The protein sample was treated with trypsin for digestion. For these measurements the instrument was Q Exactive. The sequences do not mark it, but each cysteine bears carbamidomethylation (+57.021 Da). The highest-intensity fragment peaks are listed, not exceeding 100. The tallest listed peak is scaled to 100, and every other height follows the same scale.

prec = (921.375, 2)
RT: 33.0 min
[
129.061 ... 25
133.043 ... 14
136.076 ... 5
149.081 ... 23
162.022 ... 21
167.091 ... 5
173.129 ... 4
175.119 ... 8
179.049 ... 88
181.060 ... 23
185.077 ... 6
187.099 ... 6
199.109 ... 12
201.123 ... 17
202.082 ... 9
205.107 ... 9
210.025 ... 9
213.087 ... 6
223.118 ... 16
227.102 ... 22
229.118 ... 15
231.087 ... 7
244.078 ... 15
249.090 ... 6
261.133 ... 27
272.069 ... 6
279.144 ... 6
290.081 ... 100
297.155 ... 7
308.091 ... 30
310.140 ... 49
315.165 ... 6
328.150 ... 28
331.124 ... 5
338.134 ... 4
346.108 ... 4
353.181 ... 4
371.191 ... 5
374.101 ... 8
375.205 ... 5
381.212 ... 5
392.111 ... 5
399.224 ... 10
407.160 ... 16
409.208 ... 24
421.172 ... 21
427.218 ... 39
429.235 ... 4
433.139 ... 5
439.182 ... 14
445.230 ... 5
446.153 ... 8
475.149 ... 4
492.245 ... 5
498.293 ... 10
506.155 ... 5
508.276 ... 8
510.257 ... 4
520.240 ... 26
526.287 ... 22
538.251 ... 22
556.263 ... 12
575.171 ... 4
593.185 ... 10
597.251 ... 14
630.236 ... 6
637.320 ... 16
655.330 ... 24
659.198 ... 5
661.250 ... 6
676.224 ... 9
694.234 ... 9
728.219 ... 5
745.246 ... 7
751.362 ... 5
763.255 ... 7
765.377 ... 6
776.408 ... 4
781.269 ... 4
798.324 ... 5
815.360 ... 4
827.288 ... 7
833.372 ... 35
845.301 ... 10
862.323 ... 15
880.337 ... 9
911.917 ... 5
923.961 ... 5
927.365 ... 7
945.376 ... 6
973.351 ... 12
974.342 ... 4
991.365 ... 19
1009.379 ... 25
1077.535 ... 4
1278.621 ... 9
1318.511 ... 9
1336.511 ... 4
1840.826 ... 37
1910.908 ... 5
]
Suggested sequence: SNEDM(+15.99)TSVEPETVVEC
Probability correct: 0.99
Modifications: oxidation on M5
Chemical formula: C72H116N18O34S2
Source protein: TPX2 C-terminal domain-containing protein (PHYPA_027792, A0A2K1IIK0)
Position in protein: 378-393
Order taken from the database: S1-N2, P10-T12
Peaks accounted for: 179.049 [y1], 308.091 [y2], 407.160 [y3], 833.372 [y7], 202.082 [b2], 331.124 [b3], 446.153 [b4], 593.185 [b5], 694.234 [b6], 781.269 [b7], 880.337 [b8], 1009.379 [b9], 1336.511 [b12], 290.081 [y2-H2O], 815.360 [y7-H2O], 575.171 [b5-H2O], 630.236 [b6-CH4SO], 676.224 [b6-H2O], 763.255 [b7-H2O], 862.323 [b8-H2O], 945.376 [b9-CH4SO], 991.365 [b9-H2O], 1318.511 [b12-H2O], 310.140 [int. PET-H2O], 328.150 [int. PET], 374.101 [int. EDM(+15.99)-H2O], 392.111 [int. EDM(+15.99)], 427.218 [int. PETV], 429.235 [int. ETVV], 506.155 [int. NEDM(+15.99)], 526.287 [int. PETVV], 655.330 [int. PETVVE], 133.043 [imm C(cam)]